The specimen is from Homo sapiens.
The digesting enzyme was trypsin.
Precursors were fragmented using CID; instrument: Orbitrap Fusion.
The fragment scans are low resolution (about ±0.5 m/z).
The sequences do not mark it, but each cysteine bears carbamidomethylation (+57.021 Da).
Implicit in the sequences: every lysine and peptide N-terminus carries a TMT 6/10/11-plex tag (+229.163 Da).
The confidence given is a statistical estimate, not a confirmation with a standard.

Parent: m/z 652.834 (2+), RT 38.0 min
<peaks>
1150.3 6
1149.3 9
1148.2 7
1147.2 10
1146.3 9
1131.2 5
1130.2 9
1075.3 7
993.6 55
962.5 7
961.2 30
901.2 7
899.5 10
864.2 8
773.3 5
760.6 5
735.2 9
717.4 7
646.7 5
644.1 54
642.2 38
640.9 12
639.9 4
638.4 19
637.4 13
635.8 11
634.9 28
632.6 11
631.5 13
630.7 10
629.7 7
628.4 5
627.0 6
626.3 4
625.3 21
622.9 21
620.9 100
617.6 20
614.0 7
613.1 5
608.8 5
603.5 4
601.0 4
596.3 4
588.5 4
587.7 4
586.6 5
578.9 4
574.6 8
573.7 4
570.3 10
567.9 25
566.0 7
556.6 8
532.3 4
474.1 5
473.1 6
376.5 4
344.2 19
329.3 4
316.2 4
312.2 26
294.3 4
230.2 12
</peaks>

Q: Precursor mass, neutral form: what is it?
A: Computed: 1303.653 Da. Method: (m/z − 1.00728) × 2.

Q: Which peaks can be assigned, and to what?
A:
312.2 y2 +HR
735.2 y5 +FFE
344.2 b1 +N
570.3 b3 +PE
993.6 b6 +FFE
294.3 y2-H2O
316.2 a1
644.1 precursor-H2O^2

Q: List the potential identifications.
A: NPEFFEHR 0.95